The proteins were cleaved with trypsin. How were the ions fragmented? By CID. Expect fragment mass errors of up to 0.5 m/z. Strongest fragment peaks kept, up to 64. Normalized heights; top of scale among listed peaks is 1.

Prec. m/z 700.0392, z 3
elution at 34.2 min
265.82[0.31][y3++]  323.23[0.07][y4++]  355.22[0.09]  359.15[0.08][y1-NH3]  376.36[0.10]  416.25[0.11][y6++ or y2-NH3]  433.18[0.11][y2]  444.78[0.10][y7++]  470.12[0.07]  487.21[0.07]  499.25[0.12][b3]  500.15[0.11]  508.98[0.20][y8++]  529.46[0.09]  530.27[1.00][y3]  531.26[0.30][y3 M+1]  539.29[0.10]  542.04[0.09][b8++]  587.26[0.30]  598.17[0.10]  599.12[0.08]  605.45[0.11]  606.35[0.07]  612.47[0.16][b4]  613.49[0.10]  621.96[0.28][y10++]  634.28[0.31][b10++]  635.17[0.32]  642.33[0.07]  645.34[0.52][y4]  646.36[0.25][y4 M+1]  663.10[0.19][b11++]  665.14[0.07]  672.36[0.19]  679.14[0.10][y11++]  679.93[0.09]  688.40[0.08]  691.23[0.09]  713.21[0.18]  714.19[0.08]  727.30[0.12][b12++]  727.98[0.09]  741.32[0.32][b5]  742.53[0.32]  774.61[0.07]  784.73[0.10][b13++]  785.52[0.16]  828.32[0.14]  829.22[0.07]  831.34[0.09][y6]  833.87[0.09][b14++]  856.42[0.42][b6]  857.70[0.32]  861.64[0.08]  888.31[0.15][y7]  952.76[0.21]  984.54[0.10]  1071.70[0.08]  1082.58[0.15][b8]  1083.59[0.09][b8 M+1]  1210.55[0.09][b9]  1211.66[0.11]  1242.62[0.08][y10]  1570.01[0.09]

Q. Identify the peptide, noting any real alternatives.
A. [+229.1629]-GVLLEDPEQGGEDPGK[+229.1629]
Confidence in the match: almost certain, 99%

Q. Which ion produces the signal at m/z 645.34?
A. m/z 645.34 is y4: the last 4 residues (DPGK), charge 1+.

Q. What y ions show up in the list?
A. y2, y3, y4, y6, y7, y8, y10 and y11.

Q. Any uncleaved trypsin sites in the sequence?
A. Zero.